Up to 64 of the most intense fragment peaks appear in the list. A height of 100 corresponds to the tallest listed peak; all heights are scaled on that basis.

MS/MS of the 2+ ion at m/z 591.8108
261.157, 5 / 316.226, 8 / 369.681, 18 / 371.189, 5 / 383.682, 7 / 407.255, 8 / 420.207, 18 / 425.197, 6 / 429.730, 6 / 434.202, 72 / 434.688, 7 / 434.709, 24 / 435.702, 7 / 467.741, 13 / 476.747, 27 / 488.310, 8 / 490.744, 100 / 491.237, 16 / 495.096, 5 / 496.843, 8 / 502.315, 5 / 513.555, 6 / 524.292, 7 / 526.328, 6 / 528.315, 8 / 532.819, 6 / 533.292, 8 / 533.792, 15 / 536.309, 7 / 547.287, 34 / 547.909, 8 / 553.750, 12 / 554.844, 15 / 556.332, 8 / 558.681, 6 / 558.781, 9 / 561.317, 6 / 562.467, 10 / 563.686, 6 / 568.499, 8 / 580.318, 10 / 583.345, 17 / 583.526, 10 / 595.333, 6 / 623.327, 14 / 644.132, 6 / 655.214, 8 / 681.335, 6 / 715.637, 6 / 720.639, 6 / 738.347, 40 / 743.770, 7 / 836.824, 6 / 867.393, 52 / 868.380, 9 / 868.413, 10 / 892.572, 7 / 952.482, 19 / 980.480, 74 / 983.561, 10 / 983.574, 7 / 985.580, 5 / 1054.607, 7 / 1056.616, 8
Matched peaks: y3 at 316.226; b6²⁺ at 369.681; internal IRH at 407.255; b7-H2O²⁺ at 425.197; b7²⁺ at 434.202; b8²⁺ at 490.744; b9²⁺ at 547.287; a5 at 595.333; b5 at 623.327; b6 at 738.347; b7 at 867.393; a8 at 952.482; b8 at 980.480
Proposed peptide: SIRHEDELLA (prob. 0.99)
Modifications: none
Elemental formula: C50H83N15O18
Monoisotopic mass: 1181.6041 Da
Intensity explained: 50%
Protein: Myosin-9 (Myh9, Q8VDD5)
Position in protein: 840-849
Taxon: Mus musculus

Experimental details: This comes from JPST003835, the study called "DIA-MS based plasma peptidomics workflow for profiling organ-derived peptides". Sample from Mus musculus. Conditions of this sample: material: liver; extract: endogenous peptide extract. No protease was used to prepare these peptides. Instrument = timsTOF HT.